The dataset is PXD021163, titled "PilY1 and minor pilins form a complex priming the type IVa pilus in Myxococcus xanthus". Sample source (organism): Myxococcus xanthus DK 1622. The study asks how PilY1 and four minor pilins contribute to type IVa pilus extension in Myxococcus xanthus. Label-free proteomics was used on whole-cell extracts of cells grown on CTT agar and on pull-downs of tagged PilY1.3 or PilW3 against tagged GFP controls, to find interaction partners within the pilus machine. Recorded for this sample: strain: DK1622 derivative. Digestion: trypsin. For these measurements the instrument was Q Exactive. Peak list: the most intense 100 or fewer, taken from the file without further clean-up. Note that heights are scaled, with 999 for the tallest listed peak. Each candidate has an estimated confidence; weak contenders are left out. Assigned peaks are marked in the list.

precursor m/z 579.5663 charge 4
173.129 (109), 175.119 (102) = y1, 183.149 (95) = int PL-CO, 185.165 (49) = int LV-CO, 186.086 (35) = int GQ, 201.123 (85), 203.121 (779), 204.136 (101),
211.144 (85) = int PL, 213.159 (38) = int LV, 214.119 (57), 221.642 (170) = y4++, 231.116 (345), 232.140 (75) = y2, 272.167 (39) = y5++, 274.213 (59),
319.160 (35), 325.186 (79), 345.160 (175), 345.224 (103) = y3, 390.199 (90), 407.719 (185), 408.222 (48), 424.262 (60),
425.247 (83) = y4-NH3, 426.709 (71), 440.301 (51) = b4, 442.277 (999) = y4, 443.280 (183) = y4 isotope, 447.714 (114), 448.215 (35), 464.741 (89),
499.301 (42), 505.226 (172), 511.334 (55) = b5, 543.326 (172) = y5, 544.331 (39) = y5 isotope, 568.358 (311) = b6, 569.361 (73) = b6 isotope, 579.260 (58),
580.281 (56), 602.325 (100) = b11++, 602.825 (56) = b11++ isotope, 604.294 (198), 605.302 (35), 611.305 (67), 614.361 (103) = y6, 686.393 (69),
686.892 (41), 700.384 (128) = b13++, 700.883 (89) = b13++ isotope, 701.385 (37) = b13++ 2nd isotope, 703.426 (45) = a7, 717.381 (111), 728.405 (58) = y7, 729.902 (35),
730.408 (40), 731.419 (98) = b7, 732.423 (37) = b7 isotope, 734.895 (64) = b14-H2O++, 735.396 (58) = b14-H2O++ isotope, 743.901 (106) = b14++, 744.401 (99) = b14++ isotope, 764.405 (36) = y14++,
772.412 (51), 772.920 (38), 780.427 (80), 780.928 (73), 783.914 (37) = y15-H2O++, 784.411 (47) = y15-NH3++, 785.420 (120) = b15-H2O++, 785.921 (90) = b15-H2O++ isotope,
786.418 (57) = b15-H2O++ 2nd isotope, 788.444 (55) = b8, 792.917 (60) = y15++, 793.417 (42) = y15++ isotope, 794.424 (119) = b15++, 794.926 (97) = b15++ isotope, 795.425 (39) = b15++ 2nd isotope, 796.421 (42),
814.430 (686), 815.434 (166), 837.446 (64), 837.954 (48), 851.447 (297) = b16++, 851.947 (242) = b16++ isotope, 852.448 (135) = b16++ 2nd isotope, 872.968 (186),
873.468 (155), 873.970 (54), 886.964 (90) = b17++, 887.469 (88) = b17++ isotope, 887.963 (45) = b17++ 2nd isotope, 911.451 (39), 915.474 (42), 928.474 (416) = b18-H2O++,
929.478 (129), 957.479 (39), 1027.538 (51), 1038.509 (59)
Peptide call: RLVAAGYGQMRPVSTNATPLGR (99%)
Modified residues: none; Matched intensity: 52%; From protein: Chemotaxis MotB protein (MXAN_7037, Q1CWS3); Protein positions: 229-250; Organism: Myxococcus xanthus; Observed mass: 2314.236 Da